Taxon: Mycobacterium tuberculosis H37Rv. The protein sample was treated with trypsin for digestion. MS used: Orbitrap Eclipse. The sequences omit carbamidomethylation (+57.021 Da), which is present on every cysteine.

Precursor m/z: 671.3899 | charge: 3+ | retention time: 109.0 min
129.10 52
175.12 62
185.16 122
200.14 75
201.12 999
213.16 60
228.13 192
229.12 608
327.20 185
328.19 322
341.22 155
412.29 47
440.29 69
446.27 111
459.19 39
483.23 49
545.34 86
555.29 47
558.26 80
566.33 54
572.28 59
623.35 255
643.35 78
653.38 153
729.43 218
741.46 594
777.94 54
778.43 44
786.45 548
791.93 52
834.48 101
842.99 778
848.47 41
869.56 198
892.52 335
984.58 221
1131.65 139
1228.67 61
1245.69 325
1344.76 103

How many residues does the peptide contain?
The peptide is 18 residues long.

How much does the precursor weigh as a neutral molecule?
In daltons, 2011.148, from (m/z − 1.00728) × 3.

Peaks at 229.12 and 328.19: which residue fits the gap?
The distance between the peaks is 99.07, which fits the residue mass of valine (V), 99.07.

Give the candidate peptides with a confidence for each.
DLVLNLVNFDKPVVSAIR
ID confidence: confident, 99%

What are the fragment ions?
175.12: y1
185.16: internal-LV-CO
200.14: internal-LN-CO
201.12: a2
213.16: internal-LV
228.13: internal-LN
229.12: b2
327.20: internal-VLN
328.19: b3
341.22: internal-LNL
440.29: internal-LVLN
446.27: y4
545.34: y5
566.33: y10^2
623.35: y11^2
729.43: y13^2
741.46: y7
777.94: y14-NH3^2
786.45: y14^2
834.48: y15-NH3^2
842.99: y15^2
869.56: y8
892.52: y16^2
984.58: y9
1131.65: y10
1228.67: y11-NH3
1245.69: y11
1344.76: y12

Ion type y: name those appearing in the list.
y1, y4, y5, y7, y8, y9, y10, y11, y12, y13, y14, y15 and y16.

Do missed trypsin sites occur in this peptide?
No.

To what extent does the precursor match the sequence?
From the calculated m/z, 671.3895, an error of +0.6 ppm follows.